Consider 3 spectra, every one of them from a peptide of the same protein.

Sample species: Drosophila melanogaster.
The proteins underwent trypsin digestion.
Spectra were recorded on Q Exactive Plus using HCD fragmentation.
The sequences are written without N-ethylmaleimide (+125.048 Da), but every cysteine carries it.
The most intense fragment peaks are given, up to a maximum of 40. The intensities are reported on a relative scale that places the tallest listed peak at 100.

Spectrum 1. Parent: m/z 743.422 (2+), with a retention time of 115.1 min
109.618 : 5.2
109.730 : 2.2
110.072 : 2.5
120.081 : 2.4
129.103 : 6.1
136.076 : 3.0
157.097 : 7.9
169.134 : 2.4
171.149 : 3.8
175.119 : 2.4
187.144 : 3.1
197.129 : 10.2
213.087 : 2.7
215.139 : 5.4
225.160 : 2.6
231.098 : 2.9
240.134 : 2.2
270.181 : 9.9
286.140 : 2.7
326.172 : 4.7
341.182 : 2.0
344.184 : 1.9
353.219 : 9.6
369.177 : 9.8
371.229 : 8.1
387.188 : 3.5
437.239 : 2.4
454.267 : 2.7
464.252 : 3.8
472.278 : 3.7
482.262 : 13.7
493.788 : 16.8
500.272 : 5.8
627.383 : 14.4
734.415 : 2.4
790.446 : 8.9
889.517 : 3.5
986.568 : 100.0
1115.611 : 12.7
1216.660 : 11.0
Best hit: GVLTEPVYPEIIR
Probability: 0.99
Interpreted peaks:
986.568 y8+
493.788 y8++
627.383 y5+
482.262 b5-H2O+
1115.611 y9+
1216.660 y10+
197.129 internal PV
270.181 b3+
353.219 b4-H2O+
790.446 y6+
371.229 b4+
157.097 b2+
129.103 a2+
500.272 b5+
215.139 internal LT
326.172 internal EPV
472.278 a5+
889.517 y7+
187.144 internal LT-CO
136.076 immonium Y
231.098 internal TE
213.087 internal TE-H2O
169.134 internal PV-CO
175.119 y1+
734.415 parent-H2O++
344.184 internal LTE

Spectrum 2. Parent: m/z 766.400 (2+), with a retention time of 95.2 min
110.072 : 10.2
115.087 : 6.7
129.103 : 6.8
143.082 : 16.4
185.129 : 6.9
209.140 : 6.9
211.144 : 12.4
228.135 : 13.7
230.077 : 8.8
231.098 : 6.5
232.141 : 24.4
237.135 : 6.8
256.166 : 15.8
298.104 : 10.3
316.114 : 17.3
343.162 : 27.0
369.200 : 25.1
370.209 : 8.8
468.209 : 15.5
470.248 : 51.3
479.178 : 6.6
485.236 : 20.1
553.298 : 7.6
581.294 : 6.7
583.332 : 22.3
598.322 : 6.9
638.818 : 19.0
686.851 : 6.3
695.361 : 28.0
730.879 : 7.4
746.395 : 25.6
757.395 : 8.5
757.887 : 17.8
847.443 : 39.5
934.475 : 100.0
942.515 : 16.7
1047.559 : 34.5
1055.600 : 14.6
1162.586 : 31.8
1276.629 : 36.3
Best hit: AALNDLSTYITHGR
Probability: 0.99
Interpreted peaks:
934.475 y8+
470.248 y4+
847.443 y7+
1276.629 y11+
1047.559 y9+
1162.586 y10+
695.361 y12++
343.162 internal LND
746.395 y6+
369.200 y3+
232.141 y2+
583.332 y5+
485.236 b5+
638.818 y11++
757.887 parent-NH3++
143.082 b2+
256.166 b3+
468.209 b5-NH3+
228.135 internal LN
110.072 immonium H
230.077 internal ND
370.209 b4+
757.395 parent-H2O++
730.879 y13++
598.322 b6+
185.129 internal AL
115.087 a2+
581.294 b6-NH3+
686.851 y12-NH3++

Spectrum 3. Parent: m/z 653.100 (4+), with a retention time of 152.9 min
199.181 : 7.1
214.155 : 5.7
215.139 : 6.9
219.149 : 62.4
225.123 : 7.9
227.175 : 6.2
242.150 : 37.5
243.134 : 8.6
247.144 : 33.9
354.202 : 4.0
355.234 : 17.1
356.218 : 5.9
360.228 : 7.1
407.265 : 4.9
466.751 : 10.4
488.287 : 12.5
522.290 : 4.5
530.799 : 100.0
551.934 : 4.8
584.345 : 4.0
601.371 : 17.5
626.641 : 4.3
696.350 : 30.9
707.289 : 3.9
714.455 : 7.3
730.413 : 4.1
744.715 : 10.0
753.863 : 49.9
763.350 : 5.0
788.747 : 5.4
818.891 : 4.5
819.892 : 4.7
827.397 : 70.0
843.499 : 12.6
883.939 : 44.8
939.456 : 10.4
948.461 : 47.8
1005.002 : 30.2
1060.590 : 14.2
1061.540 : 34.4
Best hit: FVLQLLELFDSEDPRERDFLK
Probability: 0.99
Interpreted peaks:
530.799 y8++
827.397 y13++
219.149 a2+
753.863 y12++
948.461 y15++
883.939 y14++
242.150 internal LQ
1061.540 y17++
247.144 b2+
696.350 y11++
1005.002 y16++
601.371 b5+
355.234 internal LQL
1060.590 y8+
843.499 b7+
488.287 b4+
939.456 y15-H2O++
243.134 internal LE
225.123 internal LE-H2O
714.455 b6+
360.228 b3+
199.181 internal LL-CO
215.139 internal LE-CO
227.175 internal LL
356.218 internal LLE
214.155 internal LQ-CO
407.265 y3+
551.934 y13+++
818.891 y13-NH3++
522.290 y4+
354.202 y8+++
584.345 b5-NH3+

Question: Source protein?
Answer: Widerborst, isoform H (wdb, A0A6F7R657).

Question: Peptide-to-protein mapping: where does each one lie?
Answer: AALNDLSTYITHGR (271-284), GVLTEPVYPEIIR (285-297), FVLQLLELFDSEDPRERDFLK (360-380).

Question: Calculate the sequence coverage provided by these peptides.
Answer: They cover 7% of the protein, 48 of its 709 residues.